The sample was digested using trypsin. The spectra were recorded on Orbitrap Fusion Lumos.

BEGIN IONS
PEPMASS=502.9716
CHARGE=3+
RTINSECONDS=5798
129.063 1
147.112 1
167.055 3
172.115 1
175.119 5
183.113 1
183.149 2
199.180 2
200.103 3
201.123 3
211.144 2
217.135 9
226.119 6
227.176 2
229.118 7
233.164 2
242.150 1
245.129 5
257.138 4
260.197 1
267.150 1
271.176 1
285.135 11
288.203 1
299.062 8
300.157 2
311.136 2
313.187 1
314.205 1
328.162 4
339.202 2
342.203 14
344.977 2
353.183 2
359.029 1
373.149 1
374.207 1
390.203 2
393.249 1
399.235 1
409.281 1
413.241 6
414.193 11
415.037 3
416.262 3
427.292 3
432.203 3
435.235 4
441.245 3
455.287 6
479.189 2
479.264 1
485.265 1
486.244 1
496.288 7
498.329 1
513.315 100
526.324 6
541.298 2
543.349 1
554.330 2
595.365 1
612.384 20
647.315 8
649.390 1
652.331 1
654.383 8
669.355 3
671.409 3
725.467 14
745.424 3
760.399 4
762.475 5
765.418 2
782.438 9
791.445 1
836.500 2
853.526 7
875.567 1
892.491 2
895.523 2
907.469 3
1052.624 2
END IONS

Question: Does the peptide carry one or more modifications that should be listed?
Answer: Modifications to report: none.

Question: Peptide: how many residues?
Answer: Peptide length = 13 residues.

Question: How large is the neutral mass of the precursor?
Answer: Applying (m/z − 1.00728) × 3 yields 1505.893 Da.

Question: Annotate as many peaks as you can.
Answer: 175.119 = y1, 288.203 = y2, 416.262 = y3, 513.315 = y4, 612.384 = y5, 725.467 = y6, 853.526 = y7, 1052.624 = y9, 229.118 = b2, 342.203 = b3, 455.287 = b4, 526.324 = b5, 654.383 = b6, 782.438 = b7, 895.523 = b8, 271.176 = y2-NH3, 399.235 = y3-NH3, 496.288 = y4-NH3, 836.500 = y7-NH3, 765.418 = b7-NH3, 201.123 = a2, 314.205 = a3, 427.292 = a4, 498.329 = a5, 199.180 = internal LI-CO, 200.103 = internal AQ, 226.119 = internal PQ, 227.176 = internal LI, 242.150 = internal QL, 313.187 = internal IAQ, 328.162 = internal AQQ, 339.202 = internal PQI, 413.241 = internal DLIA, 441.245 = internal IAQQ

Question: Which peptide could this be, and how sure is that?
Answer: {"LDLIAQQLVPQIR": "99%"}